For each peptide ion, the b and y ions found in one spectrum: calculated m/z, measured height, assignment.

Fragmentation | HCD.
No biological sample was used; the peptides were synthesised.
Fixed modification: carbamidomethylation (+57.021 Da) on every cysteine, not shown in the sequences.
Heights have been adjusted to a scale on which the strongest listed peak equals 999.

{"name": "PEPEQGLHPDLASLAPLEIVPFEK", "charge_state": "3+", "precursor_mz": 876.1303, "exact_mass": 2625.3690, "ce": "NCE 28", "masses": [147.113, 227.103, 276.155, 444.714, 453.198, 520.277, 536.308, 550.754, 571.826, 607.296, 619.345, 642.815, 686.331, 732.429, 742.873, 751.362, 778.391, 826.918, 861.472, 883.460, 888.421, 938.514, 947.981, 974.556, 1004.523, 1054.057, 1071.609, 1142.646, 1200.644, 1342.762, 1555.775], "heights": [71, 782, 31, 28, 35, 626, 543, 60, 103, 42, 93, 177, 207, 122, 183, 42, 604, 36, 176, 44, 173, 41, 82, 69, 116, 69, 999, 193, 682, 73, 123], "label": ["y1", "b2", "y2", "b8 2+", "b4", "y4", "y9 2+", "b10 2+", "y10 2+", "b11 2+", "y5", "b12 2+", "b13 2+", "y6", "b14 2+", "b7", "b15 2+", "b16 2+", "y7", "b17 2+", "b8", "y17 2+", "b18 2+", "y8", "b19 2+", "b20 2+", "y9", "y10", "y22 2+", "y12", "b15"]}

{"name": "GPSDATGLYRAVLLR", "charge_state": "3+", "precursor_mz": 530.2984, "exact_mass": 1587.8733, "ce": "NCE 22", "masses": [155.081, 175.119, 242.114, 357.140, 401.287, 428.178, 445.782, 502.324, 529.225, 530.835, 545.270, 571.393, 581.359, 616.877, 674.391, 717.907], "heights": [151, 4, 72, 76, 6, 60, 20, 17, 26, 176, 6, 8, 309, 277, 308, 999], "label": ["b2", "y1", "b3", "b4", "y3", "b5", "y7 2+", "y8 2+", "b6", "y9 2+", "b11 2+", "y5", "y10 2+", "y11 2+", "y12 2+", "y13 2+"]}

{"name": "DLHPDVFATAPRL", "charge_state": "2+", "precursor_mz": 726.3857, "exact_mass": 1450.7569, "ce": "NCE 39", "masses": [132.102, 229.118, 288.203, 366.177, 385.256, 456.293, 463.230, 543.801, 557.341, 578.257, 612.330, 628.378, 677.325, 775.446, 824.394, 874.515, 895.431, 989.541, 1086.594, 1223.653], "heights": [12, 18, 10, 691, 148, 80, 9, 10, 88, 46, 16, 130, 14, 191, 8, 433, 10, 142, 999, 9], "label": ["y1", "b2", "y2", "b3", "y3", "y4", "b4", "y10 2+", "y5", "b5", "y11 2+", "y6", "b6", "y7", "b7", "y8", "b8", "y9", "y10", "y11"]}

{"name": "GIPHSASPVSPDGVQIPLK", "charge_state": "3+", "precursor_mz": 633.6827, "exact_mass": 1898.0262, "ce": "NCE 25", "masses": [147.113, 171.113, 260.197, 357.250, 374.193, 405.224, 423.727, 435.258, 467.243, 470.334, 483.785, 492.257, 515.769, 527.301, 563.294, 573.283, 598.392, 601.794, 625.361, 650.326, 651.328, 668.877, 697.461, 715.357, 747.378, 754.482, 771.899, 846.447, 864.968, 869.509, 933.479, 966.562, 1053.594, 1152.662, 1202.580], "heights": [29, 10, 11, 174, 152, 8, 79, 3, 128, 32, 999, 12, 11, 334, 26, 5, 71, 12, 17, 133, 56, 4, 20, 24, 10, 115, 12, 254, 18, 112, 334, 336, 131, 9, 4], "label": ["y1", "b2", "y2", "y3", "b8 2+", "b4", "b9 2+", "y8 2+", "b10 2+", "y4", "y9 2+", "b5", "b11 2+", "y10 2+", "b6", "b12 2+", "y5", "b13 2+", "y12 2+", "b7", "b14 2+", "y13 2+", "y6", "b15 2+", "b8", "y7", "b16 2+", "b9", "y17 2+", "y8", "b10", "y9", "y10", "y11", "b13"]}

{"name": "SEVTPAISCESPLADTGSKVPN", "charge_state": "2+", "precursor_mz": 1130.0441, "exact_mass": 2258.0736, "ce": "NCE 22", "masses": [230.114, 316.150, 329.182, 417.198, 585.288, 601.330, 698.372, 702.378, 785.404, 817.405, 888.442, 921.949, 972.473, 1015.491, 1064.017, 1074.477, 1098.579, 1161.509, 1185.611, 1442.683, 1557.710, 1561.716], "heights": [649, 27, 36, 140, 37, 35, 235, 96, 32, 97, 74, 694, 241, 999, 36, 35, 109, 85, 83, 32, 30, 122], "label": ["y2", "b3", "y3", "b4", "b6", "y6", "b7", "y7", "b8", "y8", "y9", "y18 2+", "y19 2+", "b20 2+", "b21 2+", "b10", "y11", "b11", "y12", "b14", "b15", "y15"]}

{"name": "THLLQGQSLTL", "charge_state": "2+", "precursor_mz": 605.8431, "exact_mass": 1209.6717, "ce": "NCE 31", "masses": [132.102, 233.150, 239.114, 352.198, 433.230, 465.282, 540.296, 593.341, 650.362, 778.421, 865.453, 978.537], "heights": [336, 999, 565, 500, 205, 300, 207, 451, 107, 414, 652, 205], "label": ["y1", "y2", "b2", "b3", "b8 2+", "b4", "b10 2+", "b5", "b6", "b7", "b8", "b9"]}

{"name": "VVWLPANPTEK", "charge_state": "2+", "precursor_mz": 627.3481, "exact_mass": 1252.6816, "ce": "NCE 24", "masses": [147.113, 199.144, 378.698, 385.223, 435.240, 474.256, 498.307, 528.280, 577.814, 588.299, 595.360, 659.336, 756.389, 869.473, 1055.552, 1107.583], "heights": [9, 115, 79, 339, 11, 21, 134, 98, 11, 11, 8, 18, 999, 170, 256, 17], "label": ["y1", "b2", "y7 2+", "b3", "y8 2+", "y4", "b4", "y9 2+", "y10 2+", "y5", "b5", "y6", "y7", "y8", "y9", "b10"]}

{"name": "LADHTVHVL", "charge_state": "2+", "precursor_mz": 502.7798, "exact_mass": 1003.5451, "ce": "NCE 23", "masses": [132.102, 185.128, 231.170, 300.155, 353.206, 368.229, 387.698, 410.719, 437.233, 446.238, 467.298, 538.262, 568.345, 637.330, 705.404, 774.389, 820.431, 873.458, 891.468], "heights": [34, 60, 211, 39, 94, 61, 875, 205, 999, 381, 43, 32, 78, 73, 65, 433, 115, 28, 42], "label": ["y1", "b2", "y2", "b3", "y6 2+", "y3", "b7 2+", "y7 2+", "b8 2+", "y8 2+", "y4", "b5", "y5", "b6", "y6", "b7", "y7", "b8", "y8"]}

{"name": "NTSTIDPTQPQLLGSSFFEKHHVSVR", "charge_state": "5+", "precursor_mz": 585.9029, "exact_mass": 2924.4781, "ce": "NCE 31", "masses": [175.119, 216.098, 274.187, 299.177, 361.219, 367.706, 380.209, 404.178, 429.232, 431.754, 458.242, 460.288, 487.253, 496.275, 506.260, 517.262, 543.955, 569.809, 581.649, 597.347, 632.289, 643.344, 656.687, 686.860, 730.376, 734.406, 758.886, 765.406, 815.428, 830.389, 862.501, 871.970, 936.000, 984.526], "heights": [164, 420, 26, 165, 156, 159, 68, 53, 68, 77, 49, 170, 84, 72, 145, 58, 130, 277, 88, 233, 224, 187, 945, 211, 228, 269, 999, 58, 536, 75, 67, 448, 100, 193], "label": ["y1", "b2", "y2", "y5 2+", "y3", "y6 2+", "y9 3+", "b4", "y10 3+", "y7 2+", "y11 3+", "y4", "y12 3+", "y8 2+", "y13 3+", "b5", "y14 3+", "y9 2+", "y15 3+", "y5", "b6", "y10 2+", "y17 3+", "y11 2+", "y12 2+", "y6", "y13 2+", "y20 3+", "y14 2+", "b8", "y7", "y15 2+", "y16 2+", "y17 2+"]}

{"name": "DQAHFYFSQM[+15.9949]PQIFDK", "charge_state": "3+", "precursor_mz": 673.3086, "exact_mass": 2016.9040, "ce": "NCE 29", "masses": [147.113, 244.093, 262.140, 315.130, 374.205, 381.664, 409.208, 447.723, 452.189, 455.198, 498.714, 511.752, 522.292, 555.268, 562.743, 599.257, 636.261, 650.351, 747.404, 762.321, 783.869, 805.359, 894.439, 909.389, 996.421, 1022.498, 1109.530, 1124.480, 1271.515], "heights": [86, 75, 118, 17, 195, 11, 198, 54, 112, 68, 88, 9, 139, 6, 40, 167, 78, 47, 999, 294, 6, 7, 171, 217, 75, 22, 24, 113, 52], "label": ["y1", "b2", "y2", "b3", "y6 2+", "b6 2+", "y3", "y7 2+", "b4", "b7 2+", "b8 2+", "y8 2+", "y4", "y9 2+", "b9 2+", "b5", "b10 2+", "y5", "y6", "b6", "y12 2+", "b13 2+", "y7", "b7", "b8", "y8", "y9", "b9", "b10"]}

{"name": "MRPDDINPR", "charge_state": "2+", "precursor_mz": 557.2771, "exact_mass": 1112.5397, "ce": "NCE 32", "masses": [175.119, 272.172, 288.149, 386.215, 413.706, 491.757, 499.299, 500.229, 614.326, 615.255, 728.340, 729.353, 826.405, 842.383, 939.435], "heights": [130, 167, 350, 36, 230, 54, 744, 260, 352, 680, 92, 102, 999, 370, 37], "label": ["y1", "y2", "b2", "y3", "y7 2+", "y8 2+", "y4", "b4", "y5", "b5", "b6", "y6", "y7", "b7", "b8"]}

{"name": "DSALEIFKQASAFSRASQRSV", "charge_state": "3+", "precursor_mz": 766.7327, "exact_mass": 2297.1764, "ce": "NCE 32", "masses": [118.086, 203.066, 274.103, 387.187, 516.230, 519.278, 554.797, 598.313, 629.314, 633.831, 647.347, 697.860, 761.908, 776.383, 826.426, 835.442, 891.984, 956.505, 1013.047, 1048.566], "heights": [9, 52, 298, 152, 217, 15, 41, 67, 63, 141, 31, 394, 427, 18, 28, 999, 740, 772, 210, 52], "label": ["y1", "b2", "b3", "b4", "b5", "y9 2+", "y10 2+", "y11 2+", "b6", "y12 2+", "y6", "y13 2+", "y14 2+", "b7", "b15 2+", "y15 2+", "y16 2+", "y17 2+", "y18 2+", "y19 2+"]}

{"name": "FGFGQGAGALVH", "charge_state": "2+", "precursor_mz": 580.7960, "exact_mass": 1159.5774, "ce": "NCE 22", "masses": [156.077, 205.097, 255.145, 352.166, 368.229, 376.706, 405.217, 409.187, 439.266, 478.751, 496.288, 507.262, 537.246, 567.325, 594.267, 624.346, 665.304, 722.326, 752.405, 793.363, 809.426, 906.447, 956.495, 1005.515, 1013.516], "heights": [368, 202, 109, 229, 102, 48, 39, 150, 49, 632, 361, 170, 308, 197, 47, 999, 82, 11, 159, 47, 613, 48, 93, 132, 86], "label": ["y1", "b2", "y2", "b3", "y3", "y8 2+", "y9 2+", "b4", "y4", "y10 2+", "y5", "y11 2+", "b5", "y6", "b6", "y7", "b7", "b8", "y8", "b9", "y9", "b10", "y10", "b11", "y11"]}

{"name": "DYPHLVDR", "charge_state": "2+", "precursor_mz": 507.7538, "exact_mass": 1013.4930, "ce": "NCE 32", "masses": [175.119, 279.098, 290.146, 320.182, 368.709, 376.150, 389.214, 450.240, 502.298, 513.209, 626.293, 639.357, 725.362, 736.410, 840.389], "heights": [133, 48, 23, 499, 999, 9, 121, 52, 395, 29, 11, 270, 4, 460, 7], "label": ["y1", "b2", "y2", "y5 2+", "y6 2+", "b3", "y3", "y7 2+", "y4", "b4", "b5", "y5", "b6", "y6", "b7"]}